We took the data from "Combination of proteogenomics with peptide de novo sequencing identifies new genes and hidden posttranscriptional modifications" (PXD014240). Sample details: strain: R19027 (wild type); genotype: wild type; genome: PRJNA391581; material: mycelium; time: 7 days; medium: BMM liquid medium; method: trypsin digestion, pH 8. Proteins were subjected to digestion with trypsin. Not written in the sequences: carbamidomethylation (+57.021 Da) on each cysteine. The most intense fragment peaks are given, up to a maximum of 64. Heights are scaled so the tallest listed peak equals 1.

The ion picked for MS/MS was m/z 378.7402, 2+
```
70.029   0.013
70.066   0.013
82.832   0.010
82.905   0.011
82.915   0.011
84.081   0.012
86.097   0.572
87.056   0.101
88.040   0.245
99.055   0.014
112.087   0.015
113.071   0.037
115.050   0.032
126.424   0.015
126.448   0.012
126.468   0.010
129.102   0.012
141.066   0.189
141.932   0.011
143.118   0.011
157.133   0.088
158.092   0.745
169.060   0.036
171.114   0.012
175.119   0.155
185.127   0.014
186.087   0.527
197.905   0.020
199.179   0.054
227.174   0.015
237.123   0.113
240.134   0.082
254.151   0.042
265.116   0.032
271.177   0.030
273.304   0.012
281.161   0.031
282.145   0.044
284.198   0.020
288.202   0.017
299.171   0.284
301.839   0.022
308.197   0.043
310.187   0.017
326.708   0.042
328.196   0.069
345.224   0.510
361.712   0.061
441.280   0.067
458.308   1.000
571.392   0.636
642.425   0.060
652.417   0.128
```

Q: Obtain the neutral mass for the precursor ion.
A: Evaluating 2 × (m/z − 1.00728) gives 755.466 Da.

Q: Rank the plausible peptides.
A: NAILGLR (0.99)

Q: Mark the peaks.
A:
y1: 175.119
y2: 288.202
y3: 345.224
y4: 458.308
y5: 571.392
y6: 642.425
b2: 186.087
b3: 299.171
y3-NH3: 328.196
y4-NH3: 441.280
b2-NH3: 169.060
b3-H2O: 281.161
b3-NH3: 282.145
a1: 87.056
a2: 158.092
a3: 271.177
int. LG-CO: 143.118
int. AI-CO: 157.133
int. LG: 171.114
int. AI: 185.127
int. IL-CO: 199.179
int. IL: 227.174
int. ILG: 284.198
immonium L/I: 86.097
immonium R-NH3: 112.087